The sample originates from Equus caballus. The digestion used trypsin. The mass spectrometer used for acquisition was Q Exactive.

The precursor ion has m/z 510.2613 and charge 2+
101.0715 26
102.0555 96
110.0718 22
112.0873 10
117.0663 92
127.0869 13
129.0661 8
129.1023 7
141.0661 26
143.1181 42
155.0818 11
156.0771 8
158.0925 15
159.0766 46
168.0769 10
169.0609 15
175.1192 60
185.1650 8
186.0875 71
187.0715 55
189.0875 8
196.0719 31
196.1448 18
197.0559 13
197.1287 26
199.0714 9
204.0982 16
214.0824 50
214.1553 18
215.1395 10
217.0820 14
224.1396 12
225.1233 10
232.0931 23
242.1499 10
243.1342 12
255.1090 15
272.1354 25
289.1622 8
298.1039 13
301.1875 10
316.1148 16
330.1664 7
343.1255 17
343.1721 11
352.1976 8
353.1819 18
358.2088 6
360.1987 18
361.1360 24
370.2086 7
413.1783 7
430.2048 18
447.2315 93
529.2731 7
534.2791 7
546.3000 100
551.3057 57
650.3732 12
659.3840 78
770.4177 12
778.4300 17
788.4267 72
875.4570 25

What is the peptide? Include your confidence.
1. (+57.02)-SSELVSANR - probable

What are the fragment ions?
175.1192: y1
289.1622: y2
360.1987: y3
447.2315: y4
546.3000: y5
659.3840: y6
788.4267: y7
875.4570: y8
232.0931: b2
361.1360: b3
158.0925: y1-17
272.1354: y2-17
343.1721: y3-17
430.2048: y4-17
529.2731: y5-17
770.4177: y7-18
214.0824: b2-18
343.1255: b3-18
117.0663: a1
204.0982: a2
141.0661: int. SA-18
159.0766: int. SA
186.0875: int. AN
189.0875: int. SE-28
199.0714: int. SE-18
215.1395: int. EL-28
217.0820: int. SE
225.1233: int. EL-18
243.1342: int. EL
330.1664: int. SEL
102.0555: Imm-E
112.0873: Imm-R-17

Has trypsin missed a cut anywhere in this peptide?
None were missed.